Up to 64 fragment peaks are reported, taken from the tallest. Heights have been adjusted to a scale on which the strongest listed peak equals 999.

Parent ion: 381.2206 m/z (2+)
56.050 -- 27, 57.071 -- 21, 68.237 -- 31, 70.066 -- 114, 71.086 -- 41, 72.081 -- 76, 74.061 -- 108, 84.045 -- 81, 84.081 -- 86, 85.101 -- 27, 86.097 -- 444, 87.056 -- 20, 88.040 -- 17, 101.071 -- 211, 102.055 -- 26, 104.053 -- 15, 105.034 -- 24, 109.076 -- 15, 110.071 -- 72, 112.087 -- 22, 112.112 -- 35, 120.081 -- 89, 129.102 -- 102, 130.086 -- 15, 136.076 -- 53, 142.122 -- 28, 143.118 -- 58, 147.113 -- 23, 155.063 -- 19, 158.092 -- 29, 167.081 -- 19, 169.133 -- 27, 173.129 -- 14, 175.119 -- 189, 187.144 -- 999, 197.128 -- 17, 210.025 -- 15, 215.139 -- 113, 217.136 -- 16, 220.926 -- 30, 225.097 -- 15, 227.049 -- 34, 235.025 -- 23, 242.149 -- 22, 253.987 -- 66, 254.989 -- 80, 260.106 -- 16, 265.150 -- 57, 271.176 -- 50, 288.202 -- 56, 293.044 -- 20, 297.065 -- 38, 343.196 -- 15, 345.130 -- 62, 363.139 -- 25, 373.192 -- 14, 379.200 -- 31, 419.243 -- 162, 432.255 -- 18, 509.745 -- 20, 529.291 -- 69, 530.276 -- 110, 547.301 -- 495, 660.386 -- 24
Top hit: TLAGMLR, confident, 99%
Modified residues: none | Protein match: Protein CIP2A (Cip2a, Q8BWY9) | Position in protein: 676-682 | Taxon: Mus musculus | Measured neutral mass: 760.427 Da
Fragment matches: 74.061 is a1, 86.097 is L/I immonium, 104.053 is M immonium, 112.087 is R-NH3 immonium, 158.092 is y1-NH3, 175.119 is y1, 187.144 is a2, 197.128 is b2-H2O, 215.139 is b2, 242.149 is int LAG, 260.106 is int AGM, 271.176 is y2-NH3, 288.202 is y2, 343.196 is b4, 373.192 is int LAGM, 419.243 is y3, 530.276 is y5-NH3, 547.301 is y5, 660.386 is y6

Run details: The study's record names Homo sapiens and Mus musculus. Protein cleavage by trypsin. The spectra were recorded on Q Exactive.